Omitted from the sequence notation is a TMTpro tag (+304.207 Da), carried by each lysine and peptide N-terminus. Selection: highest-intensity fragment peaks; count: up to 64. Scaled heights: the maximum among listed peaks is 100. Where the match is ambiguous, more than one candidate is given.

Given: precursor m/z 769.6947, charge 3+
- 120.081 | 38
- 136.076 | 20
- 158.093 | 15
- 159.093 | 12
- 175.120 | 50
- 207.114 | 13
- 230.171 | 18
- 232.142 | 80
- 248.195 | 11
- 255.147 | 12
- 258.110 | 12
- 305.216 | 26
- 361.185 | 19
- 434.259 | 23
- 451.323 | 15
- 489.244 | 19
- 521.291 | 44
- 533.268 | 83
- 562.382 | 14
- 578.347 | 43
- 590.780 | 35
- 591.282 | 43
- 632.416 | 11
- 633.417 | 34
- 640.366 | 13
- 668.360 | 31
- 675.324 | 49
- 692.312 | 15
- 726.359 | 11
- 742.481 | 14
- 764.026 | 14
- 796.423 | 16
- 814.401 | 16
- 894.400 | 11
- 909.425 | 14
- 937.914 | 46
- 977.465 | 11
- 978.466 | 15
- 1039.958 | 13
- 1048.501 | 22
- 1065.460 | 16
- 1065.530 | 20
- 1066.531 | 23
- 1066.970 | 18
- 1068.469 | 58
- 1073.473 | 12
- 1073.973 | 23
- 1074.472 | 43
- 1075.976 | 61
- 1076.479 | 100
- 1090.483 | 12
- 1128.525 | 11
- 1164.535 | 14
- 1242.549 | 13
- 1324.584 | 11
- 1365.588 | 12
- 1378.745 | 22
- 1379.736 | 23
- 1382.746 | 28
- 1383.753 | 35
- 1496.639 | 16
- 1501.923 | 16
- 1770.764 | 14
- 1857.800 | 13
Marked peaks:
m/z 175.120: y1 +R
m/z 232.142: y2 +G
m/z 361.185: y3 +E
m/z 489.244: y4 +Q
m/z 675.324: y5 +W
m/z 1065.530: y8 +AYR
m/z 533.268: y8²⁺
m/z 590.780: y9²⁺ +D
m/z 434.259: b1 +E
m/z 521.291: b2 +S
m/z 668.360: b3 +F
m/z 796.423: b4 +Q
m/z 1242.549: b8
m/z 158.093: y1-NH3
m/z 814.401: y6-NH3
m/z 977.465: y7-NH3
m/z 1048.501: y8-NH3
m/z 1365.588: y11-NH3
m/z 640.366: a3
m/z 764.026: precursor-NH3³⁺
m/z 258.110: int QE
m/z 120.081: imm F
m/z 136.076: imm Y
m/z 159.093: imm W
m/z 305.216: intact tag
m/z 591.282: y9²⁺+i
m/z 1066.531: y8+i
Proposed peptide: ESFQESDDAYRWQEGR
Confidence in the match: high, 99%
Mods: only the fixed ones; Molecular formula: C93[13C]7H144N26[15N]2O35; Calculated mass: 2306.0524 Da; Precursor error: +4.3 ppm; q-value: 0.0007; From protein: Terminal uridylyltransferase 7 (Tut7, Q5BLK4); Position in protein: 131-146; Observed mass: 2306.062 Da

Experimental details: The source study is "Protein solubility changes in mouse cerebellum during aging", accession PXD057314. Sampled organism(s): Mus musculus. Sample details: run type: fraction series; material: cerebellum; fraction: 30. Proteins were subjected to digestion with trypsin. Data were collected with HCD fragmentation on Orbitrap Exploris 480.